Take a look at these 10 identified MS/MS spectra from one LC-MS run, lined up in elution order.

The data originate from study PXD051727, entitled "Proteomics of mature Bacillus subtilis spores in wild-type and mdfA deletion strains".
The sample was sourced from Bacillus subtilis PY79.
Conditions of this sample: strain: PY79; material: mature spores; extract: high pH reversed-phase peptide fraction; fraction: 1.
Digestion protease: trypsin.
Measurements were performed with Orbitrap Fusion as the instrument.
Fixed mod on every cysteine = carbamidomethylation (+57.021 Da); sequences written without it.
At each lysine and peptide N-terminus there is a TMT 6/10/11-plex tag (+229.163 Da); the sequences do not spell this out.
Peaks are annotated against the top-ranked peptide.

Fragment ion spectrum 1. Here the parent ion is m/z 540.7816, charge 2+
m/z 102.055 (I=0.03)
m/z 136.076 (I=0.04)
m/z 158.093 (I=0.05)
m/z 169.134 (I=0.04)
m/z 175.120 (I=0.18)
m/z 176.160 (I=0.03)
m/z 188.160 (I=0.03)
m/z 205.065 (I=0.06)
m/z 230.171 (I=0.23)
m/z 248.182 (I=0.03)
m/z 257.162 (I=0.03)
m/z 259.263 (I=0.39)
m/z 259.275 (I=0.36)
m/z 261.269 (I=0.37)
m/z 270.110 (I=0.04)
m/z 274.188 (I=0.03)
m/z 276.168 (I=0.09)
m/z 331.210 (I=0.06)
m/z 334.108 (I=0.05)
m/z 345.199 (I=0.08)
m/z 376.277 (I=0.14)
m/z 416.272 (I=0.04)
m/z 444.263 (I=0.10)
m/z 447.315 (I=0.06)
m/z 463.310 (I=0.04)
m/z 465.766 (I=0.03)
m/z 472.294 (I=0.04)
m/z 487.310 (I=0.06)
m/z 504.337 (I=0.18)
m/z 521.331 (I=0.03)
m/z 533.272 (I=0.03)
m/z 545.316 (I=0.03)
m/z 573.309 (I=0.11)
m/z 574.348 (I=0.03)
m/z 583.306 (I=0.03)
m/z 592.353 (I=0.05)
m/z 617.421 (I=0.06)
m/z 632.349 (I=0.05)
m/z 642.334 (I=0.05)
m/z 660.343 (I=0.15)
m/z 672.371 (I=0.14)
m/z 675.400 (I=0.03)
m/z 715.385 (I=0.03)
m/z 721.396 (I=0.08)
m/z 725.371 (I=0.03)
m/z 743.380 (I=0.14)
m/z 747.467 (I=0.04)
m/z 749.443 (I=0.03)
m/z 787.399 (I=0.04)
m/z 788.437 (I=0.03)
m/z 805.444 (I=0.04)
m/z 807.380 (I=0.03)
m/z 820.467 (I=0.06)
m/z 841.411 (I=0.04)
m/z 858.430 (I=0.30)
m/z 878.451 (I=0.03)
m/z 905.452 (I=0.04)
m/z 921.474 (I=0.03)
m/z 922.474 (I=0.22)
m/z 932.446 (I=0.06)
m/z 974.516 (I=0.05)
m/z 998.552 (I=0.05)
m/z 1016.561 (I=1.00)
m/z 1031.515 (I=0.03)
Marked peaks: 102.055 is imm E; 158.093 is y1-NH3; 175.120 is y1; 230.171 is intact tag; 257.162 is y2-NH3; 274.188 is y2; 345.199 is b1; 416.272 is a2; 444.263 is b2; 545.316 is a3; 573.309 is b3; 632.349 is a4; 642.334 is b4-H2O; 660.343 is b4; 672.371 is y6-CH4SO; 743.380 is b5-CH4SO; 807.380 is b5
Call: DVESM(+15.99)VR (0.90)
Calculated monoisotopic mass: 1079.5484 Da
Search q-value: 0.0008
Protein: ATP-dependent protease ATPase subunit ClpY (clpY, P39778)

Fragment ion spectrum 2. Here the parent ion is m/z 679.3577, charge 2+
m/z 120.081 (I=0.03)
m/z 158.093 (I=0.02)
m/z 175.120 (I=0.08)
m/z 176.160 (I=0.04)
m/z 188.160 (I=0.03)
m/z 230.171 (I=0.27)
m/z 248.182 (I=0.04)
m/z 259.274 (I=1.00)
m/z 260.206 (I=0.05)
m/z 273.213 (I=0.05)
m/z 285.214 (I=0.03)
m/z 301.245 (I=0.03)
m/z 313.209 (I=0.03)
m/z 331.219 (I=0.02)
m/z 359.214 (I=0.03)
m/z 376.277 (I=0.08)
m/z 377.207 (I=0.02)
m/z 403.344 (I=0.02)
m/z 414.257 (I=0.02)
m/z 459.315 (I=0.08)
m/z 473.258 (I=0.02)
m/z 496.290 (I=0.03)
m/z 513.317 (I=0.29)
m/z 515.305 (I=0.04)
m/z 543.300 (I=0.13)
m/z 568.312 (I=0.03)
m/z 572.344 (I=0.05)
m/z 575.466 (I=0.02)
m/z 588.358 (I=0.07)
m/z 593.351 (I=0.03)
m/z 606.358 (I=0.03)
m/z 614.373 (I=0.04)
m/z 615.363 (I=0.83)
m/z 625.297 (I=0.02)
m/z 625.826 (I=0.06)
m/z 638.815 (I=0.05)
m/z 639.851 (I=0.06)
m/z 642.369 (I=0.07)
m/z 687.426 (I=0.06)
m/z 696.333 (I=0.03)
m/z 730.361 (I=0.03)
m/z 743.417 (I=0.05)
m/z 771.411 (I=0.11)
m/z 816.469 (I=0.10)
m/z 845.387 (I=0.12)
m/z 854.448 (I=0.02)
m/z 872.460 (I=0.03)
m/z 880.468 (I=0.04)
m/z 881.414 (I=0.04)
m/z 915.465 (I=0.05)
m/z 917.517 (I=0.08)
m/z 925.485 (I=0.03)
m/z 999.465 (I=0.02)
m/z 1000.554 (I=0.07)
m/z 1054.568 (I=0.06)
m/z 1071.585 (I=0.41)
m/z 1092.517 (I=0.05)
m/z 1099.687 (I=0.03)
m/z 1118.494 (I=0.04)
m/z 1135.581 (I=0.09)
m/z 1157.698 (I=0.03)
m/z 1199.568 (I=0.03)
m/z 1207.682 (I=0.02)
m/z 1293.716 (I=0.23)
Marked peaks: 230.171 is intact tag; 376.277 is y1; 377.207 is b1; 414.257 is b2-CH4SO; 459.315 is y2-CH4SO; 543.300 is b3-CH4SO; 588.358 is y3-CH4SO; 642.369 is b4-CH4SO; 687.426 is y4-CH4SO; 771.411 is b5-CH4SO; 816.469 is y5-CH4SO; 880.468 is y5; 917.517 is y6-CH4SO
Call: M(+15.99)TEVEM(+15.99)K (0.90)
Calculated monoisotopic mass: 1356.7035 Da
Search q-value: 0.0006
Protein: Putative nitrogen fixation protein YutI (yutI, O32119)
Apparently also in the isolation window: ENAGEDPGLAR, charge 2, m/z 679.34; its peaks: 175.120 is y1; 473.258 is b2; 513.317 is y5; 730.361 is b5; 845.387 is b6; 999.465 is b8

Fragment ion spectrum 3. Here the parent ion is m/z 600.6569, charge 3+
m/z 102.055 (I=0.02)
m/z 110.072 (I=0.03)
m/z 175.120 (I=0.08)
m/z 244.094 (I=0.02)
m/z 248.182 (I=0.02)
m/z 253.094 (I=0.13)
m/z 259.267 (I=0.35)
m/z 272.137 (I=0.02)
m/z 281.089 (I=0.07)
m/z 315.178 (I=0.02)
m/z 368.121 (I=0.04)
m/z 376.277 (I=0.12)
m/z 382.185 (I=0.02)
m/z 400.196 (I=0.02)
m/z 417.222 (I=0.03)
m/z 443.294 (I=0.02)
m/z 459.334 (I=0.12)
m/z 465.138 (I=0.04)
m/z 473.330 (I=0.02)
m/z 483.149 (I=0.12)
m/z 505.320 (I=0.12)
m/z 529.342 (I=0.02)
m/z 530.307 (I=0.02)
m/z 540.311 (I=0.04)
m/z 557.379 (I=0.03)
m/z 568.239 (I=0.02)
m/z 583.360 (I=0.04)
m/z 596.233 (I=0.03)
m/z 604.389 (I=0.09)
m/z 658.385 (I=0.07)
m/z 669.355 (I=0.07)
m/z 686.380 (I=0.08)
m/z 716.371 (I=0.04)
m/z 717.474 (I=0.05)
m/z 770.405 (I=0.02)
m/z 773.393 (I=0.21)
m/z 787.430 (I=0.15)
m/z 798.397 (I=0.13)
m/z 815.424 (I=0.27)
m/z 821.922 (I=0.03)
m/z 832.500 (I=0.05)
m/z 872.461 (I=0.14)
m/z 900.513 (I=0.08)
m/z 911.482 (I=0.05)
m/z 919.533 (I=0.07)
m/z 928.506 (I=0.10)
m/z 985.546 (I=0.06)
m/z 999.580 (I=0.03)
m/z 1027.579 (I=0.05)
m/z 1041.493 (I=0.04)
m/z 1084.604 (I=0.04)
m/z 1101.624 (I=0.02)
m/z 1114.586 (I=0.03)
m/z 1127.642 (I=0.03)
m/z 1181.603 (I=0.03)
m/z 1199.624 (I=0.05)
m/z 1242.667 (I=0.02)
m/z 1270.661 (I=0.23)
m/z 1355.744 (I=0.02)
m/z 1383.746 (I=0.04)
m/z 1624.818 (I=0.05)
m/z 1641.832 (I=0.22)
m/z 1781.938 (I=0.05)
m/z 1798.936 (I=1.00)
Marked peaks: 102.055 is imm E; 175.120 is y1; 244.094 is GDA internal; 272.137 is y2-NH3; 400.196 is y3-NH3; 417.222 is y3; 443.294 is b2; 529.342 is a3; 530.307 is y4; 540.311 is b3-NH3; 658.385 is a4; 669.355 is b4-NH3; 686.380 is b4; 716.371 is y6; 773.393 is y7; 787.430 is a5; 798.397 is b5-NH3; 815.424 is b5; 872.461 is y8; 900.513 is a6; 911.482 is b6-NH3; 928.506 is b6; 985.546 is y9; 999.580 is a7; 1027.579 is b7; 1084.604 is b8; 1114.586 is y10; 1199.624 is b9; 1242.667 is a10; 1270.661 is b10; 1355.744 is a11; 1383.746 is b11
Call: GRNEEIVGDAIQNR (0.99)
Calculated monoisotopic mass: 1798.9489 Da
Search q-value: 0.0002
Protein: Uncharacterized oxidoreductase YqkF (yqkF, P54569)

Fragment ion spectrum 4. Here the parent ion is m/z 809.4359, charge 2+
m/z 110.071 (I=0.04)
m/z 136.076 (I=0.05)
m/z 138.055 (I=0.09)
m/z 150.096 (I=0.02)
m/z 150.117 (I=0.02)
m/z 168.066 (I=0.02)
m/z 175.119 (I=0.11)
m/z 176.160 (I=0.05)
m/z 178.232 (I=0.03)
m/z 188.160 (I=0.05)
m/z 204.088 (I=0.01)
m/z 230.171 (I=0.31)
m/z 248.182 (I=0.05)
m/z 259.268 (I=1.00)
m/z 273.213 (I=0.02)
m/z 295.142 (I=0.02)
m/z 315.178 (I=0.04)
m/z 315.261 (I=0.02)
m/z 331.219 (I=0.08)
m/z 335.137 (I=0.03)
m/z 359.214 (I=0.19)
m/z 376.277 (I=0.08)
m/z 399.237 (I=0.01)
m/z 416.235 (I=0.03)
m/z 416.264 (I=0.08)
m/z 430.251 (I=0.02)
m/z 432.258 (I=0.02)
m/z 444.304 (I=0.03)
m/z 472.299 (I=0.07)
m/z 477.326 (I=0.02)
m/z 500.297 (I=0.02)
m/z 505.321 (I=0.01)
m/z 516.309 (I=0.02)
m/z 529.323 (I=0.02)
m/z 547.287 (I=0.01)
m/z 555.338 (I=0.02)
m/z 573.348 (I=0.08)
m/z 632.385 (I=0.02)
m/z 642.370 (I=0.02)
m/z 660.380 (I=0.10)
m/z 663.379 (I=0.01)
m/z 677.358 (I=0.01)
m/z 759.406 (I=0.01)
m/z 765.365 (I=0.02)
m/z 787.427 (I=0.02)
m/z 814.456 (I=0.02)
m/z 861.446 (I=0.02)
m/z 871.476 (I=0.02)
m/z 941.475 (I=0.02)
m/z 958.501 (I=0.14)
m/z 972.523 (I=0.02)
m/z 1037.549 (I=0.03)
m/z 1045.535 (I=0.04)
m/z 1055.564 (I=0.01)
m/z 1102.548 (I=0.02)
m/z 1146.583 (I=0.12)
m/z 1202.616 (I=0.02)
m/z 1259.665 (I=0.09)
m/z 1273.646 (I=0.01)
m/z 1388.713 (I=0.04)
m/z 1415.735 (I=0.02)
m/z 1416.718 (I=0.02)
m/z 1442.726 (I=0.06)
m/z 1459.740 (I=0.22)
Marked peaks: 175.119 is y1; 230.171 is intact tag; 331.219 is a1; 359.214 is b1; 399.237 is y4-NH3; 416.264 is y4; 444.304 is a2; 472.299 is b2; 555.338 is b3-H2O; 573.348 is b3; 632.385 is a4; 642.370 is b4-H2O; 660.380 is b4; 814.456 is b6; 861.446 is y9; 871.476 is b7; 941.475 is y10-NH3; 958.501 is y10; 972.523 is b8; 1045.535 is y11; 1055.564 is b9-H2O; 1146.583 is y12; 1202.616 is b10; 1259.665 is y13; 1273.646 is b11
Call: EITSPGGTTEAGLR (0.99)
Calculated monoisotopic mass: 1616.8573 Da
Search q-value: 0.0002
Protein: Pyrroline-5-carboxylate reductase 2 (proI, P54552)

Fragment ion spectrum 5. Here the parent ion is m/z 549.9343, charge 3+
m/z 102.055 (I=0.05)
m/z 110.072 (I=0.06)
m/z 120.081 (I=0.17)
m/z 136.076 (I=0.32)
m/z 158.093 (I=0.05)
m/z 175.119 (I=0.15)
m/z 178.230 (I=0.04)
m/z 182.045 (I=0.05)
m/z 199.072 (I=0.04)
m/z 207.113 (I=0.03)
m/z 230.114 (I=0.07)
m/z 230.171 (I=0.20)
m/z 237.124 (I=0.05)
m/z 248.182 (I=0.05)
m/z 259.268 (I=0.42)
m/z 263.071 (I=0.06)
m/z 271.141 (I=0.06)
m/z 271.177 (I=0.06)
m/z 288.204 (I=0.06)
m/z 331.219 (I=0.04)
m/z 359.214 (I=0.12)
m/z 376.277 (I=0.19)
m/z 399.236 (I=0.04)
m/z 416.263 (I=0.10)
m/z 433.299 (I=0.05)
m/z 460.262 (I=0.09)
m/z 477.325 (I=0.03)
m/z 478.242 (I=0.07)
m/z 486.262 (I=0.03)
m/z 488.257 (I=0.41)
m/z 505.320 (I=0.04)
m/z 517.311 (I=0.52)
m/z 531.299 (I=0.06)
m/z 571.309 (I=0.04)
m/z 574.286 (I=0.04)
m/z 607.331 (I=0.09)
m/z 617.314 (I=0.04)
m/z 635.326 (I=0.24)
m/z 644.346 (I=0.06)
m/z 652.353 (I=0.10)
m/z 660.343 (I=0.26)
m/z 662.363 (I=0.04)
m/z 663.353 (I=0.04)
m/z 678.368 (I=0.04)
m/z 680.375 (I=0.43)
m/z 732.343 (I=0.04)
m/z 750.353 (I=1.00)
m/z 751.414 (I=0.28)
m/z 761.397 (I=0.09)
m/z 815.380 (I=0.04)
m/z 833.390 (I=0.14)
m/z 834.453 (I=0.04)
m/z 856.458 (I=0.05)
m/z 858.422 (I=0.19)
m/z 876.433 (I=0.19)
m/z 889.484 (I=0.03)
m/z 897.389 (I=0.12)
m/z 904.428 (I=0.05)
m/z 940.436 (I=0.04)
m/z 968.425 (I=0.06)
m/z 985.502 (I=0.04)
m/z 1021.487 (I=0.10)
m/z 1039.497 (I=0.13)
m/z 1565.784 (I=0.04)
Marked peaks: 102.055 is imm E; 120.081 is imm F; 136.076 is imm Y; 158.093 is y1-NH3; 175.119 is y1; 230.114 is TQ internal; 230.171 is intact tag; 263.071 is DM(+15.99) internal; 271.177 is y2-NH3; 288.204 is y2; 331.219 is a1; 359.214 is b1; 399.236 is y3-NH3; 416.263 is y3; 460.262 is a2; 488.257 is b2; 517.311 is y4; 607.331 is a3; 617.314 is b3-H2O; 635.326 is b3; 662.363 is y5-H2O; 663.353 is y5-NH3; 680.375 is y5; 732.343 is b4-H2O; 750.353 is b4; 751.414 is y6; 833.390 is b5-CH4SO; 834.453 is y7-CH4SO; 897.389 is b5; 904.428 is b6-CH4SO; 940.436 is a6; 968.425 is b6
Call: EEFDM(+15.99)AYTQLR (0.99)
Calculated monoisotopic mass: 1646.7813 Da
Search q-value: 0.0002
Protein: Uncharacterized protein YurS (yurS, O32160)

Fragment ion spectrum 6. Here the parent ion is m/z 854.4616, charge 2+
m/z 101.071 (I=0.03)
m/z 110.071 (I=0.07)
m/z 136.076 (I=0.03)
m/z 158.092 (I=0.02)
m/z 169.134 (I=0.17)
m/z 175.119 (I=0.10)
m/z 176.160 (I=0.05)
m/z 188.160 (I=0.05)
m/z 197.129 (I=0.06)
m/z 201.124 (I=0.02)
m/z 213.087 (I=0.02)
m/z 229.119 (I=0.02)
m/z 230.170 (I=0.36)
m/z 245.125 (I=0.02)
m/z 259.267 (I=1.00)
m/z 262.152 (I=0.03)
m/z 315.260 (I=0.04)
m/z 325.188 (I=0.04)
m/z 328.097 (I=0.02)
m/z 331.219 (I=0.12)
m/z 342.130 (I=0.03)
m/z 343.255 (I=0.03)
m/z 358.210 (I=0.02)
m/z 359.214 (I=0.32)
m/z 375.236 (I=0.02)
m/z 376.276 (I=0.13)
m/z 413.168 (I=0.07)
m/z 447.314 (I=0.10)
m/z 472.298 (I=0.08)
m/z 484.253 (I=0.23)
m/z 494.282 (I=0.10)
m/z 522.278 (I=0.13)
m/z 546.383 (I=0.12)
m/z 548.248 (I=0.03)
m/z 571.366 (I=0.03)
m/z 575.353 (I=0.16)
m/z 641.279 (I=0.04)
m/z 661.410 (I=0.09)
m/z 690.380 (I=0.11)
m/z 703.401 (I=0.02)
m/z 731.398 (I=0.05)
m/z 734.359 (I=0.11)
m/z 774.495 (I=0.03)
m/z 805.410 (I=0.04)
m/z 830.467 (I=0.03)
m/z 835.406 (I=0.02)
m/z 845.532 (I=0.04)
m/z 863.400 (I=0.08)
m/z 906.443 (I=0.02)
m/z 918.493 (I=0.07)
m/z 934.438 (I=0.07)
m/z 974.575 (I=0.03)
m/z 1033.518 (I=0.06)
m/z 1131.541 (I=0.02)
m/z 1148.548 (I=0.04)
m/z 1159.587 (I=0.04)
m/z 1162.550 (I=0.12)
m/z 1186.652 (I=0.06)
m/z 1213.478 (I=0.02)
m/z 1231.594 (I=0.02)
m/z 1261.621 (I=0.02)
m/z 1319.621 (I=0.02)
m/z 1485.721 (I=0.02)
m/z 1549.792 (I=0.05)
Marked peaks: 136.076 is imm Y; 230.170 is intact tag; 331.219 is a1; 342.130 is PDE internal; 359.214 is b1; 376.276 is y1; 413.168 is PDEA internal; 447.314 is y2; 494.282 is a2; 522.278 is b2; 546.383 is y3; 641.279 is PDEAID internal; 661.410 is y4; 734.359 is b4; 774.495 is y5; 835.406 is a5; 845.532 is y6; 863.400 is b5; 906.443 is a6; 934.438 is b6; 974.575 is y7; 1162.550 is b8; 1186.652 is y9; 1261.621 is b9
Call: EYPDEAIDVAK (0.99)
Calculated monoisotopic mass: 1706.9133 Da
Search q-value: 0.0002
Protein: General stress protein 14 (ywrO, P80871)
Apparently also in the isolation window: IEVCVVDDPM(+15.99)ER, charge 2, m/z 853.92; its peaks: 175.119 is y1; 472.298 is b2; 548.248 is y4; 571.366 is b3; 731.398 is b4; 830.467 is b5; 1159.587 is b8

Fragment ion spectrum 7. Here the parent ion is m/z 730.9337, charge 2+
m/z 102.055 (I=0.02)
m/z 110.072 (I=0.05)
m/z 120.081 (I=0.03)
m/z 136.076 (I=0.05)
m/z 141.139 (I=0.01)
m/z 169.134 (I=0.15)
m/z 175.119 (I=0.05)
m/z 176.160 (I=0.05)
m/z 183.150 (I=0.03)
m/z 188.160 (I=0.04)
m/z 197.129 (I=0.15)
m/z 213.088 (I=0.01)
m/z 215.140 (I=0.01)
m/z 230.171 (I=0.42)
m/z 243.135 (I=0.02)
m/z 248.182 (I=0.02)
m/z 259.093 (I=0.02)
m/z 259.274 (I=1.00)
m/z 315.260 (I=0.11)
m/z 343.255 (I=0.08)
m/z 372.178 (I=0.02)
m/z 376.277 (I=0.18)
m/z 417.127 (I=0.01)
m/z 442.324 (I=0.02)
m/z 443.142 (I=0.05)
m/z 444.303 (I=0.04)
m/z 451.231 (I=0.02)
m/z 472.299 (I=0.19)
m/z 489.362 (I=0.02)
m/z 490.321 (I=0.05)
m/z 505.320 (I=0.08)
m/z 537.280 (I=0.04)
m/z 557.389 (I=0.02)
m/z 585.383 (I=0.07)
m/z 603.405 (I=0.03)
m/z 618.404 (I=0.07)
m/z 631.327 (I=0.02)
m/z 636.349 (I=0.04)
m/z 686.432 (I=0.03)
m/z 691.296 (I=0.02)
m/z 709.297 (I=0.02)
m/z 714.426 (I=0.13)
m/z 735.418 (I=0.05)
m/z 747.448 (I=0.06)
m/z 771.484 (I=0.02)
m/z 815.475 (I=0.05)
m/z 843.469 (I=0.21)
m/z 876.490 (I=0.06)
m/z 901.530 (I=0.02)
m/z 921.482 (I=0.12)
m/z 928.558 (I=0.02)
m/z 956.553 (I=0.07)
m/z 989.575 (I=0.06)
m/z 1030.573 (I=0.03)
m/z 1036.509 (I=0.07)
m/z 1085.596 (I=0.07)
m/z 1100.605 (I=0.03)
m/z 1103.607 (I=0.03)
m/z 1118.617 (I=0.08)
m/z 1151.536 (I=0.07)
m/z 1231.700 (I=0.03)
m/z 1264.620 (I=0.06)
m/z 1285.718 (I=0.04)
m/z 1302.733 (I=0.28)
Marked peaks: 102.055 is imm E; 230.171 is intact tag; 315.260 is a1; 343.255 is b1; 372.178 is ELE internal; 376.277 is y1; 444.303 is a2; 472.299 is b2; 505.320 is y2; 557.389 is a3; 585.383 is b3; 618.404 is y3; 686.432 is a4; 714.426 is b4; 747.448 is y4; 815.475 is a5; 843.469 is b5; 876.490 is y5; 928.558 is a6; 956.553 is b6; 989.575 is y6; 1085.596 is b7; 1100.605 is y7-H2O; 1118.617 is y7
Call: IELEEIEK (0.99)
Calculated monoisotopic mass: 1459.8540 Da
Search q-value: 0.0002
Protein: Surfactin synthase subunit 3 (srfAC, Q08787)

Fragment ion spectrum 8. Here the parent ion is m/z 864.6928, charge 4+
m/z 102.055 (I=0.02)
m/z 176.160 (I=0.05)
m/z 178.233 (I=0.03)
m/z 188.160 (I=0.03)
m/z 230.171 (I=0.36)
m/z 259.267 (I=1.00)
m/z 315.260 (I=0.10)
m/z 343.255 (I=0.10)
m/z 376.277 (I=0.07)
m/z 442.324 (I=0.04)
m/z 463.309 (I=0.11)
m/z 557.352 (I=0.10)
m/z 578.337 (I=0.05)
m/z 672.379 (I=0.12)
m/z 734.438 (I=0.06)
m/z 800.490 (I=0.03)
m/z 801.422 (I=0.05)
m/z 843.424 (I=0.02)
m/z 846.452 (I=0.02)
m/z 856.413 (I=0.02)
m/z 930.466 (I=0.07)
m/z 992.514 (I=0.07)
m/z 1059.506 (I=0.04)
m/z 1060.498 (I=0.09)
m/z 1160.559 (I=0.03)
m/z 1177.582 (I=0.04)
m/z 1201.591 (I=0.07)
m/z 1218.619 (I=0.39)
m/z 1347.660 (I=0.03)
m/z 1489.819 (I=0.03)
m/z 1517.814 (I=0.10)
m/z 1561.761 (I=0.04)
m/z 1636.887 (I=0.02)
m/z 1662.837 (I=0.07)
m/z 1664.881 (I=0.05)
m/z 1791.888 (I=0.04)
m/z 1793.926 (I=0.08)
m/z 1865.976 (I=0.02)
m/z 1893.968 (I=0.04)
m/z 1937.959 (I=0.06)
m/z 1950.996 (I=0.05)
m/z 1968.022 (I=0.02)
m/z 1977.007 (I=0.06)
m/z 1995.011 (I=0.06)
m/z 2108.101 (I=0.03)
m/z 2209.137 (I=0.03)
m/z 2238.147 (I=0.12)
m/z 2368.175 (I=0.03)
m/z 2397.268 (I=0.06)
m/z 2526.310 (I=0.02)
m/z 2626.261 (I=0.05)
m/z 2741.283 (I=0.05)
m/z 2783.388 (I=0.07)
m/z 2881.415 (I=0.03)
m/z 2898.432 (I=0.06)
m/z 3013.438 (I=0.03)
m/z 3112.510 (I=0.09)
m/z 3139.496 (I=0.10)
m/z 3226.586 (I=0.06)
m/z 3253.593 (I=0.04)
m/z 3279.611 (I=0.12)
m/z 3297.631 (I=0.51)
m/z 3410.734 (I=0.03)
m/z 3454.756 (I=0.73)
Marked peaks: 102.055 is imm E; 230.171 is intact tag; 315.260 is a1; 343.255 is b1; 376.277 is y1; 442.324 is b2; 463.309 is y2; 557.352 is b3; 578.337 is y3; 672.379 is b4; 734.438 is y4; 801.422 is b5; 846.452 is y5-NH3; 930.466 is b6; 1059.506 is b7; 1160.559 is b8; 1201.591 is y8-NH3; 1218.619 is y8; 1347.660 is y9; 1489.819 is a9; 1517.814 is b9; 1636.887 is a10; 1662.837 is y12; 1664.881 is b10; 1791.888 is y13; 1793.926 is b11; 2238.147 is b15; 2397.268 is y16; 2526.310 is y17; 2881.415 is y20-H2O
Call: IVDDEEETKFETTLEPEEERDSK (0.99)
Calculated monoisotopic mass: 3454.7448 Da
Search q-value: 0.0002
Protein: Uncharacterized protein YtxO (ytxO, P46916)

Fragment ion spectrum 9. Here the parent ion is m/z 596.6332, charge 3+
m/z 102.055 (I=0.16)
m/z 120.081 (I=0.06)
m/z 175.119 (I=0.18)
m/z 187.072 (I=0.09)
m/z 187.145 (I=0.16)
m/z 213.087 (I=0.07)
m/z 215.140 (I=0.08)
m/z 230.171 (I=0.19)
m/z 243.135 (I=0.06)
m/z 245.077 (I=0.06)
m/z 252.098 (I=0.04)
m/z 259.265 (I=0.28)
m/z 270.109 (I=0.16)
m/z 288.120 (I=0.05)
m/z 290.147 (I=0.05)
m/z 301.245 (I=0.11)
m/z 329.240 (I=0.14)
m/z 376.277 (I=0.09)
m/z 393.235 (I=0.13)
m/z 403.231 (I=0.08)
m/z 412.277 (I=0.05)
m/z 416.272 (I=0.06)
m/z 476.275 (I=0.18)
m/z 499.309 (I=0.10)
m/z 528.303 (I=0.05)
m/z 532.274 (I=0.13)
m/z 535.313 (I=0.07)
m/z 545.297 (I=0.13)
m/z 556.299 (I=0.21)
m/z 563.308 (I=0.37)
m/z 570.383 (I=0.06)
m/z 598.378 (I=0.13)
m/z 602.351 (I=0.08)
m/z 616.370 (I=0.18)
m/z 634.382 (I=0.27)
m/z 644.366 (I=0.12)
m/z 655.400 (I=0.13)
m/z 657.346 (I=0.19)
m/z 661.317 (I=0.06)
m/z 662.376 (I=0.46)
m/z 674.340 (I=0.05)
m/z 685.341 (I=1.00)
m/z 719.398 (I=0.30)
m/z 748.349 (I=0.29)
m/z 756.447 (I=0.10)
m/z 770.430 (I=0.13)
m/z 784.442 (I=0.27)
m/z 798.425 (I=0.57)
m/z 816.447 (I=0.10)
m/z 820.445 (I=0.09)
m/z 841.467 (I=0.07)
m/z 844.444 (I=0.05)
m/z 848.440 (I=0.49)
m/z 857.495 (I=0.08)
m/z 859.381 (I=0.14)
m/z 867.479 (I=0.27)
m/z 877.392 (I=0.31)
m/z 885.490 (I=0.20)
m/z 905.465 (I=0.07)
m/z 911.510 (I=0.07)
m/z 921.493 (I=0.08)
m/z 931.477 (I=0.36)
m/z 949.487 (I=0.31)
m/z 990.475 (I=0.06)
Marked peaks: 102.055 is imm E; 175.119 is y1; 230.171 is intact tag; 290.147 is y2; 393.235 is b1; 403.231 is y3; 528.303 is a2; 532.274 is y4; 556.299 is b2; 657.346 is a3; 661.317 is y5; 685.341 is b3; 748.349 is y6; 770.430 is a4; 798.425 is b4; 859.381 is y7-H2O; 877.392 is y7; 911.510 is b5; 990.475 is y8
Call: YYELIESEELDR (0.99)
Calculated monoisotopic mass: 1786.8828 Da
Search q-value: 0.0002
Protein: Tryptophan--tRNA ligase (trpS, P21656)

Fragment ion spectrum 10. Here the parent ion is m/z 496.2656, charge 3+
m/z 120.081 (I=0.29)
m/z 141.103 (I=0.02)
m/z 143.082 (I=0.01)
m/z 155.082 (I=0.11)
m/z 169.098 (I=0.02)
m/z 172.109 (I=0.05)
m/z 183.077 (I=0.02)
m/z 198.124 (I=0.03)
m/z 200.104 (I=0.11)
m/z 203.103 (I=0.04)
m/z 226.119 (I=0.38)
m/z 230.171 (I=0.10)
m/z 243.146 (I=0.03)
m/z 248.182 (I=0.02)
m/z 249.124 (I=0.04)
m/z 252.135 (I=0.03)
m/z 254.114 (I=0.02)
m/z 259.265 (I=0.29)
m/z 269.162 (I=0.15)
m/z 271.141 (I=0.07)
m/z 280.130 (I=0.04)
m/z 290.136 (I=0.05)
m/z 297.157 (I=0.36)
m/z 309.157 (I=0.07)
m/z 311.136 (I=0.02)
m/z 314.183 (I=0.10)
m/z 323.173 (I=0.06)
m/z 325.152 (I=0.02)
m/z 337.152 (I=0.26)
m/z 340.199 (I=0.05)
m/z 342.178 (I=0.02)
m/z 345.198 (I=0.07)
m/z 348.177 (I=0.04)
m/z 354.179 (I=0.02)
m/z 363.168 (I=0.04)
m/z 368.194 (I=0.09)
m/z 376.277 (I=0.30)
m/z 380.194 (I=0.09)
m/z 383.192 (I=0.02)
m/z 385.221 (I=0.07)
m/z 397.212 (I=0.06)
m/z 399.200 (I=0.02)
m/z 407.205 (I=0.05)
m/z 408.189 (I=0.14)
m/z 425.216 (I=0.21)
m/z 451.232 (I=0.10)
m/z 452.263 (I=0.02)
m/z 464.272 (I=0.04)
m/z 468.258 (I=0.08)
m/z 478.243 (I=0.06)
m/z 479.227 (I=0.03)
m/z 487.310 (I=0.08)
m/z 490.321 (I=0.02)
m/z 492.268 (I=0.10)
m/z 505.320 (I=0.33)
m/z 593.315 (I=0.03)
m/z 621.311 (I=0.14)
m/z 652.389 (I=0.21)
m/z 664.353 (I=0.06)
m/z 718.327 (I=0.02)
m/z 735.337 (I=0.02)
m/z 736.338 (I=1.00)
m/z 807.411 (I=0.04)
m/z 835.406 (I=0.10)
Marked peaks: 120.081 is imm F; 230.171 is intact tag; 345.198 is b1; 376.277 is y1; 464.272 is a2; 487.310 is y2-H2O; 492.268 is b2; 505.320 is y2; 593.315 is a3; 621.311 is b3; 652.389 is y3; 718.327 is b4-H2O; 736.338 is b4; 807.411 is a5; 835.406 is b5
Call: DFEDVFEK (0.99)
Calculated monoisotopic mass: 1485.7757 Da
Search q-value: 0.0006
Protein: Glutamyl-tRNA(Gln) amidotransferase subunit A (gatA, O06491)